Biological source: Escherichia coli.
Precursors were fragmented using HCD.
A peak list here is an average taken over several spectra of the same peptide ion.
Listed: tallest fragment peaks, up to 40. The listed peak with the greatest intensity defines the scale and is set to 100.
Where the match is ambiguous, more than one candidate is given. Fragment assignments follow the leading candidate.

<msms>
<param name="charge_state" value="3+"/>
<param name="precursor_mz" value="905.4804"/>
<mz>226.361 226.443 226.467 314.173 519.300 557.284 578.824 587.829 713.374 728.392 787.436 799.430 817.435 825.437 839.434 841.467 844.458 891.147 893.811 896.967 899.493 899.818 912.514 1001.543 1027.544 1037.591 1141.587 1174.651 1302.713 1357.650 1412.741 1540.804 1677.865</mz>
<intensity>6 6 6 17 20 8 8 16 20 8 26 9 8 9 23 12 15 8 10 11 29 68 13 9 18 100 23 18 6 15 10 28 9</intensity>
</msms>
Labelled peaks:
557.284  y5
713.374  y7 +GV
841.467  y8 +K
1037.591  y10 +PV
519.300  y10^2
1174.651  y11 +H
587.829  y11^2
1302.713  y12 +Q
787.436  y15^2 +GTL
844.458  y16^2 +N
728.392  b6
799.430  b7 +A
912.514  b8 +L
1027.544  b9 +N(deam)
1141.587  b10 +N
1412.741  b13 +GTL
1540.804  b14 +Q
1677.865  b15 +H
839.434  b15^2
1001.543  b18^2 +PVK
578.824  y11-18^2
899.818  precursor-17^3
Top candidate: RNMINVALN(deam)NGTLQHPVKGVHTGSR - more likely than not, 80%; or RNMINVALNN(deam)GTLQHPVKGVHTGSR - less likely, 10%
Source protein: Small ribosomal subunit protein uS5 (rpsE, P0A7W1) | Protein positions: 69-93